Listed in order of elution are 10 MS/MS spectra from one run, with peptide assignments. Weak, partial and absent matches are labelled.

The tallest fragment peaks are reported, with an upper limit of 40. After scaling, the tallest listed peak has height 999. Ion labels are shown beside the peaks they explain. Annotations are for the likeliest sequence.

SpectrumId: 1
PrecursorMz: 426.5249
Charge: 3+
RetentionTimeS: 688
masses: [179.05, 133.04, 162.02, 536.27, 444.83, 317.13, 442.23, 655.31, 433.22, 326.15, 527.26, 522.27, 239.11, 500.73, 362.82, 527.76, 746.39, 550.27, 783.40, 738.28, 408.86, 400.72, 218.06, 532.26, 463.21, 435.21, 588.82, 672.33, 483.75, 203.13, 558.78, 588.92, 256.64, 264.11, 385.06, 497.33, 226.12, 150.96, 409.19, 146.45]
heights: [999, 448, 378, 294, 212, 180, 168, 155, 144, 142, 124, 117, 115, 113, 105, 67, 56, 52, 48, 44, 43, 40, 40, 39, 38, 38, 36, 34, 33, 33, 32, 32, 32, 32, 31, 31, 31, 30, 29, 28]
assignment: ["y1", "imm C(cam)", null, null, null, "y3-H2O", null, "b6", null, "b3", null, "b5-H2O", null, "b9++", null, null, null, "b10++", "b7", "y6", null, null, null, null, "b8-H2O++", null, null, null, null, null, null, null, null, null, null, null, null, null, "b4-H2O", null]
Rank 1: STHTLDKC[Carbamidomethyl]GVC[Carbamidomethyl]
Probability: 99%
Chemical formula: C50H84N16O19S2
Explained intensity: 51%
Cleavages seen: 6 of 10
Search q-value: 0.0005
Residues the ladder does not order: S1-H3, T4-L5, C8-G9

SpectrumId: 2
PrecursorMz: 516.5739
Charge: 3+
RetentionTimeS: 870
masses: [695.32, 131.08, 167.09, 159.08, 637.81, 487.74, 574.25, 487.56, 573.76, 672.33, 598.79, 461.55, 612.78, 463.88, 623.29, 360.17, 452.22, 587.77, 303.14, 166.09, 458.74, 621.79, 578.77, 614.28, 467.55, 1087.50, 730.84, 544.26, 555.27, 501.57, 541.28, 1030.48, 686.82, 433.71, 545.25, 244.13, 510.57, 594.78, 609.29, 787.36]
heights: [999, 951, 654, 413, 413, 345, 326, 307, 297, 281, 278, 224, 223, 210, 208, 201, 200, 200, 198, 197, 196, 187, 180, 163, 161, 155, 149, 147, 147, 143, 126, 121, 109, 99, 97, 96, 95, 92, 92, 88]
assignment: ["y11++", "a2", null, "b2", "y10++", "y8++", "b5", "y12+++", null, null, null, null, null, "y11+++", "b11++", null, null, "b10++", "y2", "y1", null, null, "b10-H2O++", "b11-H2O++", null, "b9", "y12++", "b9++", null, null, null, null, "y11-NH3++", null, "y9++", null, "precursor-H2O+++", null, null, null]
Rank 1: SADK[Carbamidomethyl]DDREISAHF
Probability: 45%
Next best: SADKD[Carbamidomethyl]DREISAHF (10%); SAD[Carbamidomethyl]KDDREISAHF (10%)

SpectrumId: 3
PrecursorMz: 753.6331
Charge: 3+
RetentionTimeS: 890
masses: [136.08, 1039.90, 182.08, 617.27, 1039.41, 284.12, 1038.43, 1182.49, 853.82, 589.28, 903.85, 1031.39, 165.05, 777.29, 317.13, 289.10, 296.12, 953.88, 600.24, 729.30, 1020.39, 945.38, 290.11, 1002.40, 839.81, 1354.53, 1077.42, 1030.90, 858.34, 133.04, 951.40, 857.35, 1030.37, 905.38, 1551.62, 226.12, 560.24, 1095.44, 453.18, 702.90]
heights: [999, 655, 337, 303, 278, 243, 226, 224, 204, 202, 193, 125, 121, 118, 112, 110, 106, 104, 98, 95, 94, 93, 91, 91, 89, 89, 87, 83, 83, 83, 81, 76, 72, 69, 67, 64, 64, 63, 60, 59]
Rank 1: unidentified

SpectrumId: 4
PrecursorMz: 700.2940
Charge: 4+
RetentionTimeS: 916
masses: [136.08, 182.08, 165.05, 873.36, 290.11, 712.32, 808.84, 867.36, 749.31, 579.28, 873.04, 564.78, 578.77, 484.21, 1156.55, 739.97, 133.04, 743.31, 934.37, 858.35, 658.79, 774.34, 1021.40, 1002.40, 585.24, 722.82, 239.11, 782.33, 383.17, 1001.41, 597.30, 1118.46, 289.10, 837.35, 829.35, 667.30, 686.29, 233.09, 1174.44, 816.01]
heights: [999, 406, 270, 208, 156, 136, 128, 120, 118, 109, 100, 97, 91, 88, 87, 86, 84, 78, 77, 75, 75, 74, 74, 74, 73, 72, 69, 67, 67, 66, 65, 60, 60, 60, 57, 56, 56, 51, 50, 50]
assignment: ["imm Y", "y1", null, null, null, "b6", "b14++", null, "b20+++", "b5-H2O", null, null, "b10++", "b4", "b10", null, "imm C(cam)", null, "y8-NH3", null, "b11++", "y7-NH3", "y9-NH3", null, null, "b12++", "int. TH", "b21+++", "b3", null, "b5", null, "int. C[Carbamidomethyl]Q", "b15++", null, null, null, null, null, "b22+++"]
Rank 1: [Carbamidomethyl]-STHTLDKC[Carbamidomethyl]GVC[Carbamidomethyl]QGDGSSC[Carbamidomethyl]THVTGNY
Probability: 55%
Next best: STH[Carbamidomethyl]TLDKC[Carbamidomethyl]GVC[Carbamidomethyl]QGDGSSC[Carbamidomethyl]THVTGNY (15%)

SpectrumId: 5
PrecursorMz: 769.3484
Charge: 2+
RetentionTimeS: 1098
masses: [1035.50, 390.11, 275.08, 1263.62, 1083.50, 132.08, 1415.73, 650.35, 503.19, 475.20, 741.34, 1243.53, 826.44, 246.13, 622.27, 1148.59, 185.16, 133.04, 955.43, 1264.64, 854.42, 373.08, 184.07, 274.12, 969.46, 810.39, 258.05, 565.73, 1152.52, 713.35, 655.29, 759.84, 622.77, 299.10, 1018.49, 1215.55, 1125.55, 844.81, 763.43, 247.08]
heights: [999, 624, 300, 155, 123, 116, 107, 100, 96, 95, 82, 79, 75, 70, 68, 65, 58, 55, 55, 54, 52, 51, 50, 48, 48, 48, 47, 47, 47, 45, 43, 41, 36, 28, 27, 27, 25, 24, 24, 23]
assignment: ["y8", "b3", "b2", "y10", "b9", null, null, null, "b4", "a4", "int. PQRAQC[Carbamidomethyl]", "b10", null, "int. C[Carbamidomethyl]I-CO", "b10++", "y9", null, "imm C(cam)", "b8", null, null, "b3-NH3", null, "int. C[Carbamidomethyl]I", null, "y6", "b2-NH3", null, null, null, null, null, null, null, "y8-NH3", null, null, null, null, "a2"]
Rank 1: NC[Carbamidomethyl]DIPQRAQC[Carbamidomethyl]IY
Probability: 99%
Chemical formula: C63H100N20O21S2
Explained intensity: 75%
Cleavages seen: 7 of 11
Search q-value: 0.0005
Residues the ladder does not order: N1-C2, P5-Q6, R7-A8, I11-Y12

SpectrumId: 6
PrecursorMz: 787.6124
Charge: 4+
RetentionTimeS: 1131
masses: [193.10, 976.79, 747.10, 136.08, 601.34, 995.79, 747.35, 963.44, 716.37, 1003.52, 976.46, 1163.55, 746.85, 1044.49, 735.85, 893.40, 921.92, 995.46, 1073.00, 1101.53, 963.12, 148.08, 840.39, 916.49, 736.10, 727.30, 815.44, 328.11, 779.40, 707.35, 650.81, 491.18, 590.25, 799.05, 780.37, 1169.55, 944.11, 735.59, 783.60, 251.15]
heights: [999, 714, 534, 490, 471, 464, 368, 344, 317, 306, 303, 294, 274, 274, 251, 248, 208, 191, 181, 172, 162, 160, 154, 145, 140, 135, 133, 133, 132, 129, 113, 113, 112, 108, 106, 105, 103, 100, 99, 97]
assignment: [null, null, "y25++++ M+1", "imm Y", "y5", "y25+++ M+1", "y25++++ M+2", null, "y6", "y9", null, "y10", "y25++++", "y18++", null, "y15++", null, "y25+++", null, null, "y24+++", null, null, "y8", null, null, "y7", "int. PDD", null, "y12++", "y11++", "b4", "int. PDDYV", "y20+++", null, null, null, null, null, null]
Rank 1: YPDDYVH[Carbamidomethyl]ISSKPC[Carbamidomethyl]DLHC[Carbamidomethyl]STVDGQRQL
Probability: 25%
Next best: YPDDYVHISSK[Carbamidomethyl]PC[Carbamidomethyl]DLHC[Carbamidomethyl]STVDGQRQL (20%); [Carbamidomethyl]-YPDDYVHISSKPC[Carbamidomethyl]DLHC[Carbamidomethyl]STVDGQRQL (15%); YPDDYVHISSKPC[Carbamidomethyl]D[Carbamidomethyl]LHC[Carbamidomethyl]STVDGQRQL (5%)

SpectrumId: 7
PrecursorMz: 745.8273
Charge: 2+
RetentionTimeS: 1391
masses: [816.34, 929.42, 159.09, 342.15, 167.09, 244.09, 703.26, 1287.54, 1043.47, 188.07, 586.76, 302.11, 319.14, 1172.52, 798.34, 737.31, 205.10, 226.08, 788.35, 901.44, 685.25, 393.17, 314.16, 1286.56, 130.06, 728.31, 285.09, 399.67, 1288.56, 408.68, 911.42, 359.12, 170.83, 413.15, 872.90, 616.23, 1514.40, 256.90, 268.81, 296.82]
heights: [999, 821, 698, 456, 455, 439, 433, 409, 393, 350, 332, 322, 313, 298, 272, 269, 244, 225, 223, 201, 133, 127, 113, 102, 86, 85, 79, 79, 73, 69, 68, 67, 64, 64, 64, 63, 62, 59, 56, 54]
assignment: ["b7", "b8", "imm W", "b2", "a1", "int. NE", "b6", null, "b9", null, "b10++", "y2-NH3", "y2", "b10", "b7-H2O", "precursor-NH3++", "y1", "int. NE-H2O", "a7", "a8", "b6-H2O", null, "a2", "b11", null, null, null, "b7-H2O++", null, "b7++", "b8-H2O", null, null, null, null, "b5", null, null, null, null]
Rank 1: H[Carbamidomethyl]FC[Carbamidomethyl]GGSLINENW
Probability: 40%
Next best: [Carbamidomethyl]-HFC[Carbamidomethyl]GGSLINENW (30%)

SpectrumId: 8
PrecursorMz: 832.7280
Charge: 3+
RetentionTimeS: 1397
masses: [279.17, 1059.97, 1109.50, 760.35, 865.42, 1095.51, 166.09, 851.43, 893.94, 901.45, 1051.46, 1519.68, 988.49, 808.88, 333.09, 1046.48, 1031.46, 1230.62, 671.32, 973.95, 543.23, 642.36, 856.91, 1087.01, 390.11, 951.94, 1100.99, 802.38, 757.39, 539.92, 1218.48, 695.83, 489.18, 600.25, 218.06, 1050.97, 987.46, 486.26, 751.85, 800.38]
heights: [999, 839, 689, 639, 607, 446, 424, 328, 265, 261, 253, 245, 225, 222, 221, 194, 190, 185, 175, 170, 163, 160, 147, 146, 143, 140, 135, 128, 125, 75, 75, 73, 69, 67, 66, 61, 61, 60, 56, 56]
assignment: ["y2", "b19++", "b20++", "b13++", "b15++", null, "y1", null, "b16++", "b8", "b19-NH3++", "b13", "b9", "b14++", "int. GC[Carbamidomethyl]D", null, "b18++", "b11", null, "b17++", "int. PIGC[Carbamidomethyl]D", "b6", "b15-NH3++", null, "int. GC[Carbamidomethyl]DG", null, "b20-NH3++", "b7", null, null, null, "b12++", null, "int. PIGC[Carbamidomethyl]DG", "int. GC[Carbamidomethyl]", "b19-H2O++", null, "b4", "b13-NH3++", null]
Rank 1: TDLRGVC[Carbamidomethyl]VSGK[Carbamidomethyl]C[Carbamidomethyl]EPIGC[Carbamidomethyl]DGVLF
Probability: 75%

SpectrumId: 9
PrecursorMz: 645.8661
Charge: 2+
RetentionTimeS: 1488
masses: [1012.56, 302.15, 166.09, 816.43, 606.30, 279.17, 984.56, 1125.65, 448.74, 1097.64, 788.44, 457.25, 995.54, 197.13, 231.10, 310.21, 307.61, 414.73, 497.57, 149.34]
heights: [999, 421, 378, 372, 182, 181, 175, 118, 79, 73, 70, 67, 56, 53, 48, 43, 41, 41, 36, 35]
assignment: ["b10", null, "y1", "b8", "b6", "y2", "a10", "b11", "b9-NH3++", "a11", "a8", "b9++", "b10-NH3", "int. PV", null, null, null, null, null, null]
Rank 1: NSLGPHPIPVIF
Probability: 90%
Chemical formula: C62H95N15O15
Explained intensity: 81%
Cleavages seen: 5 of 11
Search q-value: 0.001
Residues the ladder does not order: N1-H6, P7-I8

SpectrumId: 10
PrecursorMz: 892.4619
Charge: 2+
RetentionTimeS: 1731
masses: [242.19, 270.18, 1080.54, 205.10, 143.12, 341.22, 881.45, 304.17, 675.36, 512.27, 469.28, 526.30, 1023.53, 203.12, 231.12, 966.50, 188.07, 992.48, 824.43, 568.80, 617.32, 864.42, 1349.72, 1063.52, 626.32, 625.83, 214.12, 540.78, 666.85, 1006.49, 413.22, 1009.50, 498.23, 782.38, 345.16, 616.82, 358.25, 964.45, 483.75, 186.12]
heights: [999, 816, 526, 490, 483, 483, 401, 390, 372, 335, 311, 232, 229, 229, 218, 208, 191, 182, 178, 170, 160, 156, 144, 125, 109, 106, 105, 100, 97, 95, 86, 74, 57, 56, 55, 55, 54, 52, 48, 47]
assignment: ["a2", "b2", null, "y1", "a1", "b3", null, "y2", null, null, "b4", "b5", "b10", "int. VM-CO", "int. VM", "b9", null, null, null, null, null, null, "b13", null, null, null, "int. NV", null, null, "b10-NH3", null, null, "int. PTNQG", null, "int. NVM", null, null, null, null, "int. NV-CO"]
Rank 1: [Carbamidomethyl]-IVAQGPTNQGLNVMVW
Probability: 40%

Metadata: Sample organism: Mus musculus. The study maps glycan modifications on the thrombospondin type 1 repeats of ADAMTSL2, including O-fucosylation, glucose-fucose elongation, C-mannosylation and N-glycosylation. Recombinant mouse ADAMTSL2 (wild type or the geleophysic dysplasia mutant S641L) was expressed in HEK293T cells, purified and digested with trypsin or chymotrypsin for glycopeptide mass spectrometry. The sample: strain: HEK293T (expression host); material: purified recombinant ADAMTSL2-Myc-6xHis protein. The peptides come from proteins digested with chymotrypsin. Acquisition details: instrument Q Exactive, fragmentation HCD.